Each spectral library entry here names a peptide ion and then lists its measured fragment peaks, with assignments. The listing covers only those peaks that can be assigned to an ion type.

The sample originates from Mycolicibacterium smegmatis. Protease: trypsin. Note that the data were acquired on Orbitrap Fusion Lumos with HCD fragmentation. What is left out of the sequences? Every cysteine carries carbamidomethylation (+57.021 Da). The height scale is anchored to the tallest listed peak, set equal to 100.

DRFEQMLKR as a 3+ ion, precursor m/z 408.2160
120.080 16 F immonium
175.118 88 y1
208.652 12 y3++
255.107 32 b2-NH3
272.135 34 b2
274.171 11 y4++
286.186 18 y2-NH3
303.213 63 y2
329.688 19 y5-NH3++
369.874 30 y8+++
391.208 10 a3
399.270 10 y3-NH3
416.296 100 y3
419.204 26 b3
520.250 28 a4
547.336 63 y4
548.244 77 b4
658.367 19 y5-NH3
676.302 66 b5
807.340 23 b6
Estimated probability: 99%